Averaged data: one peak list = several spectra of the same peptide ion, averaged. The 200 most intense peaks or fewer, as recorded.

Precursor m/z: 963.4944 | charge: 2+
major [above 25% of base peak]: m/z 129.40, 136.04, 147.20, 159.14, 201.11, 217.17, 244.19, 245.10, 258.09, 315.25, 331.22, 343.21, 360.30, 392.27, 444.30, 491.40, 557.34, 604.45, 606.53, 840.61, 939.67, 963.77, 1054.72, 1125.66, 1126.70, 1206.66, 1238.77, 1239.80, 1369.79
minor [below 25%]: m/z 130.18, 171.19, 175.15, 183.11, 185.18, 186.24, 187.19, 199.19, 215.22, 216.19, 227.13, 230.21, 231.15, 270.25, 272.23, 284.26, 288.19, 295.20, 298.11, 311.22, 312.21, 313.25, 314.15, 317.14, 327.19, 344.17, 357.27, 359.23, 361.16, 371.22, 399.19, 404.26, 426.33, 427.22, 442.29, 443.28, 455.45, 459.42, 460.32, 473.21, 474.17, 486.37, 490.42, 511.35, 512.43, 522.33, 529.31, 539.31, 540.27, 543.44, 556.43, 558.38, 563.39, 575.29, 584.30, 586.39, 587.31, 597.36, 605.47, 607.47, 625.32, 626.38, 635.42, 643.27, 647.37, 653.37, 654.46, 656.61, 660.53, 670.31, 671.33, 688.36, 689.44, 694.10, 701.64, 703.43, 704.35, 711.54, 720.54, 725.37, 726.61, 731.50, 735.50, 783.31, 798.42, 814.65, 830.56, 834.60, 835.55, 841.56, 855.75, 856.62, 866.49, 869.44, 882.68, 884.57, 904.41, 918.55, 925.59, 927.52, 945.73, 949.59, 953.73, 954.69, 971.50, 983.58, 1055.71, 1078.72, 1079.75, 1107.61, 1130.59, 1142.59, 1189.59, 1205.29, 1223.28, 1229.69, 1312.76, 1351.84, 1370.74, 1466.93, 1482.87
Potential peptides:
1. TNDEDLIADVHVLSSGLK, probability 0.99
Modifications: none
Peak assignments:
147.20 → y1
199.19 → b2-NH3
216.19 → b2
313.25 → b3-H2O
314.15 → b3-NH3
331.22 → b3
404.26 → y4
442.29 → b4-H2O
491.40 → y5
557.34 → b5-H2O
575.29 → b5
586.39 → y6-H2O
604.45 → y6
605.47 → y6 isotope
670.31 → b6-H2O
671.33 → b6-NH3
688.36 → b6
703.43 → y7
840.61 → y8
841.56 → y8 isotope
939.67 → y9
1054.72 → y10
1055.71 → y10 isotope
1125.66 → y11
1126.70 → y11 isotope
1206.66 → b11-NH3
1238.77 → y12
1239.80 → y12 isotope
1351.84 → y13
1466.93 → y14

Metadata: The analysed material came from Zea mays. Precursor fragmentation: HCD. Fragment m/z values are accurate only to about 0.5.